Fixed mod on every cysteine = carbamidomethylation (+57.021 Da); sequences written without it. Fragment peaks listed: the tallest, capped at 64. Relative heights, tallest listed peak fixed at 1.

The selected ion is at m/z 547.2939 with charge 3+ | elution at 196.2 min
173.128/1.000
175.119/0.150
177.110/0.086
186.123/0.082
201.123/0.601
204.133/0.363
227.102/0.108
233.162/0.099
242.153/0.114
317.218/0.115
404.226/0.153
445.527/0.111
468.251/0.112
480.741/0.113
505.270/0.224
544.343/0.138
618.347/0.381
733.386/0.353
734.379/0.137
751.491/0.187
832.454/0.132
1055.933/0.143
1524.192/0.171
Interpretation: SLLSQFEQYVQLGK
How sure: high, 90%
Other contenders: nothing close
PTMs: none; Calculated monoisotopic mass: 1638.8617 Da; Bond coverage: 4 of 13; Precursor neutral mass: 1638.860 Da; Order not fixed by the main ion series: S1-L2, L3-Y9, V10-Q11, G13-K14
Annotation:
a2	173.128
y2-H2O	186.123
b2	201.123
y2	204.133
y3	317.218
y5	544.343
Likely interfering peptide: LGAPELILVDLTSAAR/3 at m/z 546.99, with y1 175.119, y4 404.226, y5 505.270, y7 733.386, y8 832.454

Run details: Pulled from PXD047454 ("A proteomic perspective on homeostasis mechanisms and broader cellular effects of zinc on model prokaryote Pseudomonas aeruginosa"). Biological source: Pseudomonas aeruginosa PAO1. The sample: material: cells; medium: M9 minimal medium; time: 16 h (mid-log phase). Digest: trypsin. Spectrometer: Q Exactive.